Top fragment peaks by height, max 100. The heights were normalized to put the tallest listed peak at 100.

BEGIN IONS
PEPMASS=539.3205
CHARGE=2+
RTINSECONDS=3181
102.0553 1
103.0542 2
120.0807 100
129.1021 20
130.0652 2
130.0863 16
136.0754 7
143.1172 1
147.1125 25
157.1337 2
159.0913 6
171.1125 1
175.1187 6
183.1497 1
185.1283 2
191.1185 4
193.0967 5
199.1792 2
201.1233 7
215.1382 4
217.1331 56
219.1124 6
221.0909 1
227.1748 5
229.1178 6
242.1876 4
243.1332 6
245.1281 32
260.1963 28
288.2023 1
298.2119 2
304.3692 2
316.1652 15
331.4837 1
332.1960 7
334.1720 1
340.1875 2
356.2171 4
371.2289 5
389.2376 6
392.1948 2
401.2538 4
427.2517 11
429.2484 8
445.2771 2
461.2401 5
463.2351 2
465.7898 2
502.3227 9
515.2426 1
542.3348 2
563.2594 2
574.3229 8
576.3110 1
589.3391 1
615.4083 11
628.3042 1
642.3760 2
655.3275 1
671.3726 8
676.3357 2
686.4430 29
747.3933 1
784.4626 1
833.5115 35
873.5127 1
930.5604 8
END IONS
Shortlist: unknown
Precursor neutral mass: 1076.626 Da

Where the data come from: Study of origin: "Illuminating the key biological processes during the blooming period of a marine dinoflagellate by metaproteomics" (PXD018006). Organism(s): Prorocentrum donghaiense. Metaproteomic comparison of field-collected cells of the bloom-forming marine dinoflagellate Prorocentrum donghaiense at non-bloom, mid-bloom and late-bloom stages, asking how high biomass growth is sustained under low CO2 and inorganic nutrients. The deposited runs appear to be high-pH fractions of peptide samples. Experimental condition: material: cells (field phytoplankton); setting: coastal sea, dinoflagellate bloom area; extract: tryptic peptides, high-pH reversed-phase fraction. Digestion of the proteins employed trypsin. Tandem mass spectra were obtained on Q Exactive HF by means of HCD fragmentation.